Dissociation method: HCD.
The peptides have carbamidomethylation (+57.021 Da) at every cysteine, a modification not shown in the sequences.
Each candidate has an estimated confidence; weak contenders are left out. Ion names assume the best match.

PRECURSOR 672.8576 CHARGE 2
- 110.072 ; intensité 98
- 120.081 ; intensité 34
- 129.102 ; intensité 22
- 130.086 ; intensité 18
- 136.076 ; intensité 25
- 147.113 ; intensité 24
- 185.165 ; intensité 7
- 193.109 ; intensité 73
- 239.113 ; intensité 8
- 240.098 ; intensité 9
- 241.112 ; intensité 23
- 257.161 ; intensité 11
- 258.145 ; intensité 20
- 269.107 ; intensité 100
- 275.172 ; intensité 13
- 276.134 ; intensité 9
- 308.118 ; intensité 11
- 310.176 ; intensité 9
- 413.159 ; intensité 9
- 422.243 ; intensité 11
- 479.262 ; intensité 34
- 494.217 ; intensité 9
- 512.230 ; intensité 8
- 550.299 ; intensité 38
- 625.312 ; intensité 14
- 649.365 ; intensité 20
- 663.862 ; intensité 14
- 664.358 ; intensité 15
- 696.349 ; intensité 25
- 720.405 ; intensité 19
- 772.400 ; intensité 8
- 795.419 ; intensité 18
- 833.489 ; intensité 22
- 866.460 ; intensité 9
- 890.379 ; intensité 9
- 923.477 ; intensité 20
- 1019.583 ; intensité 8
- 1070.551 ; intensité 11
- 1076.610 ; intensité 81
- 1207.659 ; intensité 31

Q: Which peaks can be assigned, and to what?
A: y_1 +K 147.113 | y_2 +Q 275.172 | y_3 +F 422.243 | y_4 +G 479.262 | y_5 +A 550.299 | y_6 +V 649.365 | y_7 +A 720.405 | y_8 +L 833.489 | y_10 +SV 1019.583 | y_11 +G 1076.610 | y_12 +M 1207.659 | b_2 +HM 269.107 | b_4 +GS 413.159 | b_5 +V 512.230 | b_6 +L 625.312 | b_7 +A 696.349 | b_8 +V 795.419 | b_9 +A 866.460 | b_10 +G 923.477 | b_11 +F 1070.551 | y_1-18 129.102 | y_1-17 130.086 | y_2-18 257.161 | y_2-17 258.145 | b_3-18 308.118 | b_5-18 494.217 | a_2 241.112 | int FQ 276.134 | imm H 110.072 | imm F 120.081

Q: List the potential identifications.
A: HMGSVLAVAGFQK
Match confidence: secure
Not ruled out: none

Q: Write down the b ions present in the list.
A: b2, b4, b5, b6, b7, b8, b9, b10 and b11.

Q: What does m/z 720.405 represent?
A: It is y_7 at m/z 720.405: the last 7 residues (AVAGFQK), charge 1+.